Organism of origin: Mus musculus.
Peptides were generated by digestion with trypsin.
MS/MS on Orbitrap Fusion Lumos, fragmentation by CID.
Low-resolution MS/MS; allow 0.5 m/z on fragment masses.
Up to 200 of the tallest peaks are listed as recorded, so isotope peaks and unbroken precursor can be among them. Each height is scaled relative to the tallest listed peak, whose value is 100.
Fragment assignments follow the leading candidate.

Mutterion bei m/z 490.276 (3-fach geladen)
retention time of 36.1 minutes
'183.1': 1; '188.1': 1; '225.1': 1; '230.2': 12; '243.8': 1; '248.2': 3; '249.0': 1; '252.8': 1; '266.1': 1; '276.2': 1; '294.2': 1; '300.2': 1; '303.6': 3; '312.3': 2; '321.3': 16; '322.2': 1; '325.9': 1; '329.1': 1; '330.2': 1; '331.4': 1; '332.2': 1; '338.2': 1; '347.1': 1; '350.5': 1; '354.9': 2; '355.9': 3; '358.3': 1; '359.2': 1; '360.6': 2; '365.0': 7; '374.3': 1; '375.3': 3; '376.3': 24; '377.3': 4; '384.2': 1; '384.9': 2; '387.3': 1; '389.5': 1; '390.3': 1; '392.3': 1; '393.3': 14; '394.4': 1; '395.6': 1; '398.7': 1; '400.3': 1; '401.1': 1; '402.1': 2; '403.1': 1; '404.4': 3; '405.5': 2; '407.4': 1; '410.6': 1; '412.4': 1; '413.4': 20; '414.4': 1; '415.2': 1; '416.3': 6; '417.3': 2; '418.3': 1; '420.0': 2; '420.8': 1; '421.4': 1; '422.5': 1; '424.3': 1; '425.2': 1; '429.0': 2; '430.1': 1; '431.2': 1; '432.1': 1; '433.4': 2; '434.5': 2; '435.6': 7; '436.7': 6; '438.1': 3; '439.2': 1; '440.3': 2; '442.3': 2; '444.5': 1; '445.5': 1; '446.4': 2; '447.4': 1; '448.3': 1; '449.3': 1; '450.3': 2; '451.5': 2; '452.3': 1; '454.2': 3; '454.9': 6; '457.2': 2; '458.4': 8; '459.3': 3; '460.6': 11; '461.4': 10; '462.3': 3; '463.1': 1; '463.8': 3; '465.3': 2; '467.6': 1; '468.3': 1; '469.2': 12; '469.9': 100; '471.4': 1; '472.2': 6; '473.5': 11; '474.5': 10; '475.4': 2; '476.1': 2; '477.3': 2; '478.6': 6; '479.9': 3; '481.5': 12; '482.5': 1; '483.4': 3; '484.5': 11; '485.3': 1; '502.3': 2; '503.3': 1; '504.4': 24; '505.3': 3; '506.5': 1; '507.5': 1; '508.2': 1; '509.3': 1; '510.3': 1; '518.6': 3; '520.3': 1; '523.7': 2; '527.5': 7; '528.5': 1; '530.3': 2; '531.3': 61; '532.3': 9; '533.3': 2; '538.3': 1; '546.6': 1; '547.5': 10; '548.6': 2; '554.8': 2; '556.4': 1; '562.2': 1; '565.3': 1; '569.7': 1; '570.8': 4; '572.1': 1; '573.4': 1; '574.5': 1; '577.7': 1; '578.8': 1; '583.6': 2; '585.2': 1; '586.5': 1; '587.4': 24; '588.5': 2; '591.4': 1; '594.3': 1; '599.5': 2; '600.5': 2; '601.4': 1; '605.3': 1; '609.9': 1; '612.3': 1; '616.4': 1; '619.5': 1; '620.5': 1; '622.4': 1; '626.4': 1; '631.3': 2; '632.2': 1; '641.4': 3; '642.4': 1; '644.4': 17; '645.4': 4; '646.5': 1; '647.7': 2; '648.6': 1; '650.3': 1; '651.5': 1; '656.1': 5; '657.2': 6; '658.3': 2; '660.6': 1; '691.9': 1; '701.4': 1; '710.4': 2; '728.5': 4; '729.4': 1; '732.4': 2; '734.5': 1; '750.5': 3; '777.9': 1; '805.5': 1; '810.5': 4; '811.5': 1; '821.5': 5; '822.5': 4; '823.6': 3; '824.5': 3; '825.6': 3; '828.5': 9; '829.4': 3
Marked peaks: 376.3 (y1), 504.4 (y2), 641.4 (y3), 321.3 (y3++), 728.5 (y4), 825.6 (y5), 413.4 (y5++), 469.9 (y6++), 416.3 (b2), 531.3 (b3), 644.4 (b4), 828.5 (b6), 547.5 (b8++), 484.5 (prec-H2O+++), 377.3 (y1 isotope), 417.3 (b2 isotope), 505.3 (y2 isotope), 532.3 (b3 isotope), 642.4 (y3 isotope), 645.4 (b4 isotope), 729.4 (y4 isotope), 829.4 (b6 isotope)
Plausible peptides:
#1 [TMT6plex]-ADDLPSHQK[TMT6plex] - very high
Modified residues: a TMT 6/10/11-plex tag on the N-terminus and a TMT 6/10/11-plex tag on K9
Elemental formula: C58[13C]8H107N15[15N]2O20
Theoretical neutral mass: 1467.8087 Da
Bond coverage: 7 of 8
Protein: Serine/threonine-protein kinase LMTK2 (Lmtk2, Q3TYD6)
Protein positions: 626-634
Order taken from the database: A1-D2